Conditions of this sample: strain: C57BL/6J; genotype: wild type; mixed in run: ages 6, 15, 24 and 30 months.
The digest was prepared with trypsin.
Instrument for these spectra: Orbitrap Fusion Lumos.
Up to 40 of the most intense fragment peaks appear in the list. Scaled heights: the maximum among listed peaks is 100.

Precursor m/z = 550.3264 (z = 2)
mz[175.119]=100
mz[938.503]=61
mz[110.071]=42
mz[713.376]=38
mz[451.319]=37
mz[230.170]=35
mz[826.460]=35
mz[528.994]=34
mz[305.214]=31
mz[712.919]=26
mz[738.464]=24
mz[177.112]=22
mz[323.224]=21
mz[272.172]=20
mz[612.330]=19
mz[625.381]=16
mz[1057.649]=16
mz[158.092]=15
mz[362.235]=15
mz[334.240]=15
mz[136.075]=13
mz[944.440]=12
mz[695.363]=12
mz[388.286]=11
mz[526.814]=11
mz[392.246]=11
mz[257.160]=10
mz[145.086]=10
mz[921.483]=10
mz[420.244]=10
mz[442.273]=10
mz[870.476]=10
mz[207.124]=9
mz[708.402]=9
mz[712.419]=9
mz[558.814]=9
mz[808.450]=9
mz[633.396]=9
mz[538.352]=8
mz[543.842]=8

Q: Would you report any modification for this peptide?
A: Yes, it carries a TMTpro tag on the N-terminus.

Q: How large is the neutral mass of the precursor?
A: 1098.638 Da, calculated as (m/z − 1.00728) × 2.

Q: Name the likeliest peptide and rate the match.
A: [+304.2071]-SGYTLVR, almost certain

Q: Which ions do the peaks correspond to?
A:
y1 175.119
b4 713.376
b5 826.460
cleaved tag 305.214
b3 612.330
y1-NH3 158.092
imm Y 136.075
b4-H2O 695.363
b1 392.246
y2-NH3 257.160
y6 708.402
b5-H2O 808.450

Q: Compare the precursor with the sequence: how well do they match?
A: The calculated m/z is 550.3252, so the error is +2.2 ppm.